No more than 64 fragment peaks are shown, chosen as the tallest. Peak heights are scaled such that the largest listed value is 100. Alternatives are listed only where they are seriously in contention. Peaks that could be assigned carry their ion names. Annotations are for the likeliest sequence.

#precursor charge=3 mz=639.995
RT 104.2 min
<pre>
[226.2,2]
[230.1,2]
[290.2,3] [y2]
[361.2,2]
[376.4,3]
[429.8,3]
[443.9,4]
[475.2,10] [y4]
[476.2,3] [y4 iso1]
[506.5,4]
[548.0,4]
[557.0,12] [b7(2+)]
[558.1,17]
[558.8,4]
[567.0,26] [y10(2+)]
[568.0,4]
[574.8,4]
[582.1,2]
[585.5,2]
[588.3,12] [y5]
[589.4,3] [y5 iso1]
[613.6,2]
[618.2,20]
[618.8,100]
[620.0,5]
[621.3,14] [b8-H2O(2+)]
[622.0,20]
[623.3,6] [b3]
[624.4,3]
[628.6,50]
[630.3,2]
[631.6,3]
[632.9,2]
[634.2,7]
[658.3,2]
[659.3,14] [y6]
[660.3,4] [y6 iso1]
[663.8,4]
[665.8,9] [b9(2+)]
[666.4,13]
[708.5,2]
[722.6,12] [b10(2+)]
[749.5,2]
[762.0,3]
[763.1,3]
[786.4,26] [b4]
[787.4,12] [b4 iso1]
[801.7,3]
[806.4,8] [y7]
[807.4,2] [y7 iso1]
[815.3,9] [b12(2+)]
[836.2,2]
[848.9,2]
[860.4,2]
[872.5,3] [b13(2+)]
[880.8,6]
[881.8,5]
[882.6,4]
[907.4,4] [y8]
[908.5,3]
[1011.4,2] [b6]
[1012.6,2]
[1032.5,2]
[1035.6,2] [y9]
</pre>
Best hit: [TMT6plex]-YMVYPQTFALNADR, 0.99
Formula: C85[13C]4H133N20[15N]O24S
Calculated mass: 1916.9658 Da
Intensity explained: 37%
Bonds covered: 10 of 13
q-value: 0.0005
Precursor neutral mass: 1916.963 Da
Order not fixed by the main ion series: Y1-V3, N11-A12

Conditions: The sample was prepared from Homo sapiens. Sample conditions: fraction: 18. The proteins were cleaved with trypsin. Instrument and fragmentation method: Orbitrap Fusion Lumos, CID. Low-resolution MS/MS; allow 0.5 m/z on fragment masses.